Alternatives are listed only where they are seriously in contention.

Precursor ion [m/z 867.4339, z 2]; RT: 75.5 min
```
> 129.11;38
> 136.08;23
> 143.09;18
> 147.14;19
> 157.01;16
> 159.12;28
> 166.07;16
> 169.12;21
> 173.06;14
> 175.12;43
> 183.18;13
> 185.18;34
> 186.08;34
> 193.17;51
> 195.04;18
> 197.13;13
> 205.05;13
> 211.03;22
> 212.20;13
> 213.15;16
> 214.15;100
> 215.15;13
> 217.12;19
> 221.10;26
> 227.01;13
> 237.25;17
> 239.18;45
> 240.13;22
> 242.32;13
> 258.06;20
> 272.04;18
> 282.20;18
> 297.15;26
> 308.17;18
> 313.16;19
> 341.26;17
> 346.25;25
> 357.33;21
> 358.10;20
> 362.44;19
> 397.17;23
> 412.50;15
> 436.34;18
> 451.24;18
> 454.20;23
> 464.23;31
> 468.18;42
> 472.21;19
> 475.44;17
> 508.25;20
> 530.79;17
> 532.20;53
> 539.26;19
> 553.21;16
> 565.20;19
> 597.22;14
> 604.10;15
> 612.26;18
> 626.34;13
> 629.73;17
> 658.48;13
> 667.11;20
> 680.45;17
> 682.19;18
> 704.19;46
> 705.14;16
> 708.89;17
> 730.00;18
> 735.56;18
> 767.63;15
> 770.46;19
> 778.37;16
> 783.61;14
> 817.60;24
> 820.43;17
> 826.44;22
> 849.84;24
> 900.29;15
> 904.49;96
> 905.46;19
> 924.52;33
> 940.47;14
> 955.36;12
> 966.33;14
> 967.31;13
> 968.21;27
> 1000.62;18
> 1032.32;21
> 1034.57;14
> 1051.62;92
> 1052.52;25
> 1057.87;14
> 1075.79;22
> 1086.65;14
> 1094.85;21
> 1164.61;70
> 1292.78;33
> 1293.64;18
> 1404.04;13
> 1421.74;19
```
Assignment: VNVEGALFSLGDGHYR
Estimated confidence: very strong, 99%
Chemical formula: C77H116N22O24
Intensity explained: 33%
Protein's organism: Mycolicibacterium smegmatis
Order not fixed by the main ion series: V1-N2, G5-A6, G11-D12, H14-Y15
Identified fragments: {"imm. Y": 136.08, "y_1": 175.12, "a_2": 186.08, "b_2-NH3": 197.13, "b_2": 214.15, "b_3": 313.16, "y_3": 475.44, "y_4": 532.20, "b_6-NH3": 553.21, "y_6": 704.19, "y_6 isotope": 705.14, "y_7": 817.60, "y_8": 904.49, "y_8 isotope": 905.46, "y_9": 1051.62, "y_9 isotope": 1052.52, "y_10": 1164.61, "y_12": 1292.78, "y_12 isotope": 1293.64, "y_13": 1421.74}

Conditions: The material is from Mycolicibacterium smegmatis. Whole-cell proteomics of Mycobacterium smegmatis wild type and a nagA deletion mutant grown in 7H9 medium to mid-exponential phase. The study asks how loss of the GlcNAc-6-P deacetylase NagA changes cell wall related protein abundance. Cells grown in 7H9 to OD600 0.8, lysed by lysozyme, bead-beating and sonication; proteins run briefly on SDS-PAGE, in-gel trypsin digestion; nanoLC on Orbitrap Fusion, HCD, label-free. Recorded for this sample: material: whole cells; medium: Middlebrook 7H9; time: mid-exponential phase (OD600 0.8); genotype: nagA deletion mutant. Peptides were produced with trypsin as the protease. MS/MS acquired on Orbitrap Fusion. The fragment scans are low resolution (about ±0.5 m/z).